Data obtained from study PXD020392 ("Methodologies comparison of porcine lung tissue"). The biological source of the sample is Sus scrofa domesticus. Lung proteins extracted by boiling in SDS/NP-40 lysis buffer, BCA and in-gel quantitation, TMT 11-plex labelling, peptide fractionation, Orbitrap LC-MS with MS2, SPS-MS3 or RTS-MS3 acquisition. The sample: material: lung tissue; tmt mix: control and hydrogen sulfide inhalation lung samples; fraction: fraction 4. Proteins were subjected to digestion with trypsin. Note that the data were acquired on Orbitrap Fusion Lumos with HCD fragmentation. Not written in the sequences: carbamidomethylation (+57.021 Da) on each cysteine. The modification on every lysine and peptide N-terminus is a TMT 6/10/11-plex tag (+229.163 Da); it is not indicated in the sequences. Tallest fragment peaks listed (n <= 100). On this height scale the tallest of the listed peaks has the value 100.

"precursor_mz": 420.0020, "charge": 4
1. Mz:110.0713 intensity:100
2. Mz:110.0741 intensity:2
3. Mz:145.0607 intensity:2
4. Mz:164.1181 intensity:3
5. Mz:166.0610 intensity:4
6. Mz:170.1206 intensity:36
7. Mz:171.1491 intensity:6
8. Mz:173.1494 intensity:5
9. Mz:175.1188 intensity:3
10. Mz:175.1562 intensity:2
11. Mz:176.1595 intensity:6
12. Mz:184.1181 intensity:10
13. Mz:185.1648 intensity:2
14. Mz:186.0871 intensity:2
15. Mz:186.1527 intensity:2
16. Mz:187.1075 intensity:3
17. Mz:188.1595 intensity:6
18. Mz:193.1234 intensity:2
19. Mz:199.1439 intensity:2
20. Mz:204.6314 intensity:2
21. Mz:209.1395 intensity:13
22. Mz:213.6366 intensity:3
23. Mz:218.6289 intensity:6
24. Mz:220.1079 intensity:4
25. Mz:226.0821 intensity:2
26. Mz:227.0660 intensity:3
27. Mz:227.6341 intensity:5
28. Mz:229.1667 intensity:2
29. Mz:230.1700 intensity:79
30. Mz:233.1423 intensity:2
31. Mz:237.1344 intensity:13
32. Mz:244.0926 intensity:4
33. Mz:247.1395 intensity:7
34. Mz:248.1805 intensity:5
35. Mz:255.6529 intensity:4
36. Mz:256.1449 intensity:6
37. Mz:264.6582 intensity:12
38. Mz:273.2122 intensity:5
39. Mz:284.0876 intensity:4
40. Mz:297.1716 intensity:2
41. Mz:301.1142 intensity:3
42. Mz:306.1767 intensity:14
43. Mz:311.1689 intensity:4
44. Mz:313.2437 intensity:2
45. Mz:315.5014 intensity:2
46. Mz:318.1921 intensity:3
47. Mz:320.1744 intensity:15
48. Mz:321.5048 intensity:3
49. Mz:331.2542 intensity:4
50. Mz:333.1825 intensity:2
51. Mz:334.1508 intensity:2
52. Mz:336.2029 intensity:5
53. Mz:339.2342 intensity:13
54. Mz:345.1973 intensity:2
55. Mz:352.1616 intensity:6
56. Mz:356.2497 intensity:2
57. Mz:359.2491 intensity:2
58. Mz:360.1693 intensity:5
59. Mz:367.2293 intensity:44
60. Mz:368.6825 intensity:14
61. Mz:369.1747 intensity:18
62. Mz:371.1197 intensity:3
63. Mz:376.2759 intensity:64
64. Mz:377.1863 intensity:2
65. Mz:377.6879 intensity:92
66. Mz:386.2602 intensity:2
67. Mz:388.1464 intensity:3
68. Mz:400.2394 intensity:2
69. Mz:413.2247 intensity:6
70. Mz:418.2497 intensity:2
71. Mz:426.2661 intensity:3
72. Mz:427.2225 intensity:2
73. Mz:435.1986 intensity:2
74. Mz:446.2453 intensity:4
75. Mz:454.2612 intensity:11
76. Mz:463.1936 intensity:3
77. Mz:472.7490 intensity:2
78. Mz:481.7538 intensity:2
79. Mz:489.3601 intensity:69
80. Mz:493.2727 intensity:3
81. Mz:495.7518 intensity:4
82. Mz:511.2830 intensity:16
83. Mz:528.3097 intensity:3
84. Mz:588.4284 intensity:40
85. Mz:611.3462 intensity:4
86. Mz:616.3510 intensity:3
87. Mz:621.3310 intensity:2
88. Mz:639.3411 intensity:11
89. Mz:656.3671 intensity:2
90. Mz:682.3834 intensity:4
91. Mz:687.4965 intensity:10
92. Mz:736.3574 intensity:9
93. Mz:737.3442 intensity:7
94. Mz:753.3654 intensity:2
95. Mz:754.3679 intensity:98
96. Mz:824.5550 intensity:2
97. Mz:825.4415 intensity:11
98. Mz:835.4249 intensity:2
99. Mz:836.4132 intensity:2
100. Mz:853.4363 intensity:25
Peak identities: 110.0713 [imm(H)]; 145.0607 [internal-SG]; 171.1491 [internal-VV-28]; 184.1181 [b1(2+)]; 186.0871 [internal-GQ]; 199.1439 [internal-VV]; 209.1395 [internal-VH-28]; 218.6289 [b2-18(2+)]; 227.6341 [b2(2+)]; 230.1700 [intact tag]; 237.1344 [internal-VH]; 244.0926 [internal-QD]; 247.1395 [b3-18(2+)]; 256.1449 [b3(2+)]; 301.1142 [internal-GQD]; 311.1689 [b4-18(2+)]; 320.1744 [b4(2+)]; 336.2029 [internal-VHV]; 339.2342 [a1]; 352.1616 [internal-DVH]; 359.2491 [y1-17]; 367.2293 [b1]; 368.6825 [b5-18(2+)]; 369.1747 [b5-17(2+)]; 376.2759 [y1]; 377.6879 [b5(2+)]; 388.1464 [internal-SGQD]; 426.2661 [a2]; 427.2225 [b6(2+)]; 454.2612 [b2]; 489.3601 [y2]; 493.2727 [b3-18]; 495.7518 [b7(2+)]; 511.2830 [b3]; 588.4284 [y3]; 611.3462 [a4]; 621.3310 [b4-18]; 639.3411 [b4]; 687.4965 [y4]; 736.3574 [b5-18]; 737.3442 [b5-17]; 754.3679 [b5]; 824.5550 [y5]; 825.4415 [a6]; 835.4249 [b6-18]; 836.4132 [b6-17]; 853.4363 [b6]
Candidate sequences:
* HSGQDVHVVLK, probability 99%
Mods: only the fixed ones
Molecular formula: C69[13C]8H127N19[15N]2O20
Precursor error: +0.8 ppm
Backbone bonds with an ion: 10 of 10
From protein: NSFL1 cofactor p47 (NSFL1C, A0A4X1SK81)
Organism: Sus scrofa
Stretches of unproven order: none